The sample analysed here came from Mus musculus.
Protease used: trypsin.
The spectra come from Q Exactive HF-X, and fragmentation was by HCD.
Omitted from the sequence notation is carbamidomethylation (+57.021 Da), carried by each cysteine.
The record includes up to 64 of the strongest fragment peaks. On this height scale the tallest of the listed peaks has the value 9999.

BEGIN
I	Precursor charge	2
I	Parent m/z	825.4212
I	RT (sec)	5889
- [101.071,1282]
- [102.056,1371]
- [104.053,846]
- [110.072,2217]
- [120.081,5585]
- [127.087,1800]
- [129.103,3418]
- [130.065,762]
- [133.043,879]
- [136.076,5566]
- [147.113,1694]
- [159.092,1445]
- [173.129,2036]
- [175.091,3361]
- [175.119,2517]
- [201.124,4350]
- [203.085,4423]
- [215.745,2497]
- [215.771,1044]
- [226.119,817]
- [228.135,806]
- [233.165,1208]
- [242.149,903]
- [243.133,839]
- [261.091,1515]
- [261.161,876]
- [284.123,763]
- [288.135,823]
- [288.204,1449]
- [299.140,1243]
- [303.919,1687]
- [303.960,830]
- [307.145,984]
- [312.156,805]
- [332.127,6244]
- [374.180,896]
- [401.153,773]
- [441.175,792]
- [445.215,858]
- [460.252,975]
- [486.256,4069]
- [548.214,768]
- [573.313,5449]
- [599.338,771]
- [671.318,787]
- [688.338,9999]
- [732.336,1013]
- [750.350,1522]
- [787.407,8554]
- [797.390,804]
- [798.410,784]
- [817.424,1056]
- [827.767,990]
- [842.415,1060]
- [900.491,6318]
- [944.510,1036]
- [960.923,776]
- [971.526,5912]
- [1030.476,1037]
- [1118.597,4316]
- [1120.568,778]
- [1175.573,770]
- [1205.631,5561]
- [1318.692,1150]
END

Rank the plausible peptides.
AMELSFALVN[Deamidated]GNNIR
Est. probability: 98%

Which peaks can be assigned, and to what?
- 102.056: E immonium
- 104.053: M immonium
- 120.081: F immonium
- 173.129: int(LS-CO)
- 175.091: a2
- 175.119: y1
- 201.124: int(LS)
- 203.085: b2
- 228.135: int(NI)
- 243.133: int(EL)
- 261.091: int(ME)
- 288.204: y2
- 332.127: b3
- 445.215: b4
- 573.313: y5
- 671.318: y6-NH3
- 688.338: y6
- 732.336: b7-H2O
- 750.350: b7
- 787.407: y7
- 900.491: y8
- 971.526: y9
- 1118.597: y10
- 1205.631: y11